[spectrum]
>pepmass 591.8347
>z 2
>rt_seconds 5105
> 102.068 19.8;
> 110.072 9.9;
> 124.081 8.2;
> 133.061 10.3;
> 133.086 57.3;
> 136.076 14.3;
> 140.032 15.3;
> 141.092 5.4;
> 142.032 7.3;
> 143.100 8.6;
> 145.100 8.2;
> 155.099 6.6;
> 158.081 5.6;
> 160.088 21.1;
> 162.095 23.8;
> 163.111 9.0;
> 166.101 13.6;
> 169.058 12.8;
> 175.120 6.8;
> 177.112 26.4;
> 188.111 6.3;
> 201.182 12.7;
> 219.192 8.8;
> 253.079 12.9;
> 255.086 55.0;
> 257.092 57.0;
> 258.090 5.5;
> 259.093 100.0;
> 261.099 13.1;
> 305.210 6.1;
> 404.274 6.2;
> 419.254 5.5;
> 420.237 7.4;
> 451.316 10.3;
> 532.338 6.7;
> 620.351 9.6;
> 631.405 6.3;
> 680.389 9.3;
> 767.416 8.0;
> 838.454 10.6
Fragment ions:
133.061 → y1
420.237 → b1
620.351 → b3
767.416 → b4
838.454 → b5
305.210 → cleaved tag
Peptide call: (+304.21)-DTVFALVN [0.65]
Precursor neutral mass: 1181.655 Da

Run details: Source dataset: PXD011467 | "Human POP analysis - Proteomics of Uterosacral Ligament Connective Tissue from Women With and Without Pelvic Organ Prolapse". Material from Homo sapiens was analysed. Sample conditions: material: uterosacral ligament connective tissue. Proteolysis: trypsin. Instrument | Q Exactive.